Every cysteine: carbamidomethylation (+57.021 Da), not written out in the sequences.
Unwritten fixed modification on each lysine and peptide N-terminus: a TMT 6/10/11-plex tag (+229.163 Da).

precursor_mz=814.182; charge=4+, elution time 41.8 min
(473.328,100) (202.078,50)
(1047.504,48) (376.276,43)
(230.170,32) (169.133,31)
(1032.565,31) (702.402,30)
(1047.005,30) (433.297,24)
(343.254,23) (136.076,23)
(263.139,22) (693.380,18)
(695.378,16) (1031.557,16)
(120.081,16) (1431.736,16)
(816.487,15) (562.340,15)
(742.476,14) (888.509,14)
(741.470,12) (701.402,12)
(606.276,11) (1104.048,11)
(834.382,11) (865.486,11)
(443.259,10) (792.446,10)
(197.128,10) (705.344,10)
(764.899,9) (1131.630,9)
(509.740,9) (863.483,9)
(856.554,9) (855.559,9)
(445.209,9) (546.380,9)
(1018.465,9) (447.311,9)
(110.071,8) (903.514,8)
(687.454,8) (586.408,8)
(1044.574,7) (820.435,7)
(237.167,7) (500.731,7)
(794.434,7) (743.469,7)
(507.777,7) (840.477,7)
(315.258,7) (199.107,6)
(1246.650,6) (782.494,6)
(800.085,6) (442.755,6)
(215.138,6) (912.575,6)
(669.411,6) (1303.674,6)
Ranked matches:
1. TCDVETTITNNPPVIADLPTYTIPK + a sodium ion in place of a proton (+21.982 Da) (site open) (prob. 0.40)
Neutral mass: 3252.699 Da
Identified fragments: 136.08 = imm. Y; 230.17 = whole tag; 237.17 = y2++; 376.28 = y1+; 473.33 = y2+; 586.41 = y3+; 606.28 = b3+; 687.45 = y4+; 705.34 = b4+; 834.38 = b5+; 888.51 = y14++; 1018.47 = b7-H2O+; 1044.57 = y17-NH3++

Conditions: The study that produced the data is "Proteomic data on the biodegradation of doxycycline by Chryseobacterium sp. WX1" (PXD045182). Organism of origin: Chryseobacterium sp. P567. Sample conditions: strain: WX1; material: cells; time: 24 h; medium: doxycycline degradation medium. The sample was digested using trypsin. Fragmentation was carried out by HCD, with Orbitrap Exploris 480 as the instrument.